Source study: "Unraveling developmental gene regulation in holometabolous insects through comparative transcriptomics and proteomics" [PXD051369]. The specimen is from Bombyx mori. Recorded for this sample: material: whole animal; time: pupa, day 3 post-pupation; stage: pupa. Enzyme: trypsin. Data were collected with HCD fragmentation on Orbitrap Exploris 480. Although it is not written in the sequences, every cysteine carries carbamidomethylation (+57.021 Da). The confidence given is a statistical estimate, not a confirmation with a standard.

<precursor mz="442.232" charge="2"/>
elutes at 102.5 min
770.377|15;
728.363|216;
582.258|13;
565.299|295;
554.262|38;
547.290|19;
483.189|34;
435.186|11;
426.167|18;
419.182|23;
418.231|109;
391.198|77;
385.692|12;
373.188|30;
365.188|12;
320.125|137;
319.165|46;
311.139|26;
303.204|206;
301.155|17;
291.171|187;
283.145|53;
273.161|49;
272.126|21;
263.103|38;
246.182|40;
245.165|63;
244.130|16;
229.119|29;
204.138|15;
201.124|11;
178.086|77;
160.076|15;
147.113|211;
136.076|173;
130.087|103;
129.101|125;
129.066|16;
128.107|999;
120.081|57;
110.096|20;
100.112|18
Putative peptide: [Acetyl]-LYFDGVK
How sure: moderate
Ion assignments:
147.113 → y1+ +K
246.182 → y2+ +V
303.204 → y3+ +G
418.231 → y4+ +D
565.299 → y5+ +F
728.363 → y6+ +Y
319.165 → b2+ +[Acetyl]-LY
129.101 → y1-H2O+
130.087 → y1-NH3+
547.290 → y5-H2O+
301.155 → b2-H2O+
128.107 → a1+
291.171 → a2+
263.103 → internal FD
272.126 → internal DGV
283.145 → internal YF-CO
311.139 → internal YF
320.125 → internal FDG
426.167 → internal YFD
483.189 → internal YFDG
120.081 → imm. F
136.076 → imm. Y